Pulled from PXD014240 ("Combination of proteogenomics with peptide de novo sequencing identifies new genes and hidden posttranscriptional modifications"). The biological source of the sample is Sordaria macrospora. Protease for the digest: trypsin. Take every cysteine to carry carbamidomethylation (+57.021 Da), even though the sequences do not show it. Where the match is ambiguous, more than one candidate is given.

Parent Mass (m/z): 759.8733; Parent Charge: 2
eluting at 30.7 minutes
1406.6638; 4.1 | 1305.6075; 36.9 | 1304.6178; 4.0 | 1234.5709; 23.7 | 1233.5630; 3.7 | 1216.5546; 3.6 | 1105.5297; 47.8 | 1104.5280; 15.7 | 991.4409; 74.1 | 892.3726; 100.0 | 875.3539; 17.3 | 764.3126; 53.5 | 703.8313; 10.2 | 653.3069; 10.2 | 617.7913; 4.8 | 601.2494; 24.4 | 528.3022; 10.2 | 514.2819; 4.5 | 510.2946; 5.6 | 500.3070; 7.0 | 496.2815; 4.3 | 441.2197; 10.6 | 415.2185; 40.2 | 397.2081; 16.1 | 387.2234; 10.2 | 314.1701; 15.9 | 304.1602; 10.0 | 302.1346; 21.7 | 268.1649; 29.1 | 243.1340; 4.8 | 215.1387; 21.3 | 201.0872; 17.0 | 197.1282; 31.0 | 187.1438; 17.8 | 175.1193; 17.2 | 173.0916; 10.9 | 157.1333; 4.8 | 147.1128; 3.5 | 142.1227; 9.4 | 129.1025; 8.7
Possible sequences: {"LTAELVQYCHER": 0.99}
Modified residues: only the fixed ones | Calculated mass: 1517.7297 Da | Precursor error: +1.6 ppm | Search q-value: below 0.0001 | Protein: Fructose-bisphosphate aldolase (SMACR_07347, A0A8S8ZM75) | Neutral mass: 1517.732 Da | Residues the ladder does not order: L1-T2
Ion assignments: 173.09 int(TA), 175.12 y1, 187.14 a2, 197.13 b2-H2O, 201.09 int(AE), 215.14 b2, 243.13 int(EL), 268.16 b3-H2O, 302.13 int(TAE), 304.16 y2, 314.17 int(AEL), 387.22 a4, 397.21 b4-H2O, 415.22 b4, 441.22 y3, 500.31 a5, 510.29 b5-H2O, 528.30 b5, 601.25 y4, 764.31 y5, 875.35 y6-NH3, 892.37 y6, 991.44 y7, 1104.53 y8, 1233.56 y9